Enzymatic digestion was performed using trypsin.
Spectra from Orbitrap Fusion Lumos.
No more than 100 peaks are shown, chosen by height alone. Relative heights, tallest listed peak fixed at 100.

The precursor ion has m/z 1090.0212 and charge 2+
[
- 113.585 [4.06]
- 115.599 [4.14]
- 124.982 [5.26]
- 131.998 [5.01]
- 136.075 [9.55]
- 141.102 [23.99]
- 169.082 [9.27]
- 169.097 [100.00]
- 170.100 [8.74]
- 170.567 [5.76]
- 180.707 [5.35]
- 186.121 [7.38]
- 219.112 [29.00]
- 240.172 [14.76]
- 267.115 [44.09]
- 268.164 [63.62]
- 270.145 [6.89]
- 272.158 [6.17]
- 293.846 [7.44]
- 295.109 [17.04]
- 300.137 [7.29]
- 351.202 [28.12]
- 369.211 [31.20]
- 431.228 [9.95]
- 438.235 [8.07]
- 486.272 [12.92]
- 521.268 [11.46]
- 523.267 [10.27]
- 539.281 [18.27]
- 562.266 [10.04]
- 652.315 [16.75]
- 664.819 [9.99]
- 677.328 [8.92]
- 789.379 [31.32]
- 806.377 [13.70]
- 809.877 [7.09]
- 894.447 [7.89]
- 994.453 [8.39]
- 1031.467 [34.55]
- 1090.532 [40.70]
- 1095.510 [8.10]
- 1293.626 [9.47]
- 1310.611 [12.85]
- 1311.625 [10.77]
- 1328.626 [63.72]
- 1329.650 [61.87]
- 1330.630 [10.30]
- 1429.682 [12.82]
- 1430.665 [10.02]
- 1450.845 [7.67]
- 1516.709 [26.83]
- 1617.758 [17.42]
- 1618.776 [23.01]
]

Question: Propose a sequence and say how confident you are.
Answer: YMPAVTSTPTVNQHETSTSK, probability 99%

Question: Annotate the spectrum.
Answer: 136.075 = immonium Y, 267.115 = a2, 268.164 = internal PAV, 272.158 = internal AVT, 295.109 = b2, 300.137 = internal MPA, 369.211 = internal PAVT, 523.267 = y5, 562.266 = b5, 652.315 = y6, 664.819 = y12²⁺, 677.328 = internal PTVNQH, 894.447 = y17²⁺, 1031.467 = y9, 1310.611 = y12-H2O, 1311.625 = y12-H2O iso1, 1328.626 = y12, 1429.682 = y13, 1516.709 = y14, 1617.758 = y15